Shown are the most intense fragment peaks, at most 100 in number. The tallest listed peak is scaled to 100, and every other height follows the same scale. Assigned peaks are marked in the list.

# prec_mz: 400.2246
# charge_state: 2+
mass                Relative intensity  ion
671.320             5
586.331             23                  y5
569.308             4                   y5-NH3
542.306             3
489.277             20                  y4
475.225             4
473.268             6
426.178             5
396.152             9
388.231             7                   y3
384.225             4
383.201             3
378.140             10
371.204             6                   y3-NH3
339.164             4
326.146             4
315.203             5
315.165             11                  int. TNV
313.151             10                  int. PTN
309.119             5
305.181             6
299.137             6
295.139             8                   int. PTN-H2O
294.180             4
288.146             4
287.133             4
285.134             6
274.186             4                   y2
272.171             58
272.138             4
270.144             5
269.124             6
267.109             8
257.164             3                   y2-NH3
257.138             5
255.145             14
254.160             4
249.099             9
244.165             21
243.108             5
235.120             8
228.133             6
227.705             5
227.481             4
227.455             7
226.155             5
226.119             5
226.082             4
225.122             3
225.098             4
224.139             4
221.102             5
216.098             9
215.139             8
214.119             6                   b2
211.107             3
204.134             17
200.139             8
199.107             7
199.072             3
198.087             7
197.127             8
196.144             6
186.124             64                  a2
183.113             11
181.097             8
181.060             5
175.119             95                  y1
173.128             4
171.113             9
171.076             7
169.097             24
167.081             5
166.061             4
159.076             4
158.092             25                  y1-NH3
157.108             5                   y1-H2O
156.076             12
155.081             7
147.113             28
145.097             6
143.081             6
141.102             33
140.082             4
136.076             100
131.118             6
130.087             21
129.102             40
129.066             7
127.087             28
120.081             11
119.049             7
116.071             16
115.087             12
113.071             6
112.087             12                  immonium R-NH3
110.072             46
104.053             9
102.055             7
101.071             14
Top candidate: NVPTNVR
Probability correct: 95%
Elemental formula: C33H58N12O11 | Monoisotopic mass: 798.4348 Da | Precursor mass error: -0.2 ppm | Intensity explained: 26% | Backbone bonds with an ion: 5 of 6 | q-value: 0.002 | From protein: Ankyrin repeat and KH domain-containing protein 1 (ANKHD1, Q8IWZ3) | Taxon: Homo sapiens | Order not shown by the fragments: N1-V2

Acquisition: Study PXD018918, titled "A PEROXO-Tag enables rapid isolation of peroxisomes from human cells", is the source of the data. The sample originates from Homo sapiens. Experimental condition: strain: HEK293T; material: whole-cell lysate; extract: none (whole-cell digest); pool: Control-PEROXO and HA-PEROXO cells combined, high pH fractionated. Cleaved with trypsin. The data come from Q Exactive HF-X.